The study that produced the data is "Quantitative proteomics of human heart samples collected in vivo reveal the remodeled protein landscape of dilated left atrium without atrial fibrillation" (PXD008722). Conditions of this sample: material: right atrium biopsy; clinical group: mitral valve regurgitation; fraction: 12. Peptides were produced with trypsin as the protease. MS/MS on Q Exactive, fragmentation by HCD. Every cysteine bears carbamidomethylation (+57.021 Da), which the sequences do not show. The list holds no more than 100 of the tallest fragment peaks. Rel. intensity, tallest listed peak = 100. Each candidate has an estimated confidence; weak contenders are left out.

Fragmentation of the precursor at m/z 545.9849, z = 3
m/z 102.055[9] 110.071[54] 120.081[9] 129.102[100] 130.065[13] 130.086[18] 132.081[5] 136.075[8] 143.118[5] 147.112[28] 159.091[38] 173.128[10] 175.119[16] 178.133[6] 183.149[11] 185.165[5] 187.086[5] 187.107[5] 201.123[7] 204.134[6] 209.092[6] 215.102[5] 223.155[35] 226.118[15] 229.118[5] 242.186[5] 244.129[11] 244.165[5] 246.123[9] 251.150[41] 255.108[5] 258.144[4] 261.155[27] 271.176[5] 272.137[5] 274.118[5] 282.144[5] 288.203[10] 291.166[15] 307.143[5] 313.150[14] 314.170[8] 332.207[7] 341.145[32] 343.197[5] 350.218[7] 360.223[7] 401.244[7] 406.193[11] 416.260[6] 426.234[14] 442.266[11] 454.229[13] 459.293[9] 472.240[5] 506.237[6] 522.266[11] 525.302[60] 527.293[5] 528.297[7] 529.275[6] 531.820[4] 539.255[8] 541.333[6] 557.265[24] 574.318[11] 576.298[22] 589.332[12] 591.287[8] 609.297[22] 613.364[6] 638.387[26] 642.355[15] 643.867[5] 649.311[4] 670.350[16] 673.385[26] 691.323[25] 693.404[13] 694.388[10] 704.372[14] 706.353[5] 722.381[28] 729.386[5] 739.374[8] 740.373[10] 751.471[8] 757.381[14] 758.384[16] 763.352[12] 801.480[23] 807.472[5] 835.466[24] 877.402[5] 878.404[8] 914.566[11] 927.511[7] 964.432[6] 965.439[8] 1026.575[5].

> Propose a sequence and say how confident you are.
  HLVGDSLIKVDVVNK, probability 99%

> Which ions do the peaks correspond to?
110.071 → imm(H)
129.102 → y1-H2O
130.086 → y1-NH3
147.112 → y1
223.155 → a2
244.129 → y2-NH3
251.150 → b2
261.155 → y2
314.170 → internal VDV
332.207 → b3-H2O
343.197 → y3-NH3
350.218 → b3
360.223 → y3
401.244 → y7++
442.266 → y4-NH3
459.293 → y4
522.266 → b5
531.820 → b10++
574.318 → y5
589.332 → b11++
591.287 → b6-H2O
609.297 → b6
643.867 → y12++
673.385 → y6
693.404 → y13++
694.388 → a7
704.372 → b7-H2O
722.381 → b7
801.480 → y7
807.472 → a8
835.466 → b8
914.566 → y8

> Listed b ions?
b2, b3, b5, b6, b7, b8, b10 and b11.

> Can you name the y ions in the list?
y1, y2, y3, y4, y5, y6, y7, y8, y12 and y13.

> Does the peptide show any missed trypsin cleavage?
The missed-cleavage count is 1, with no cut after K9.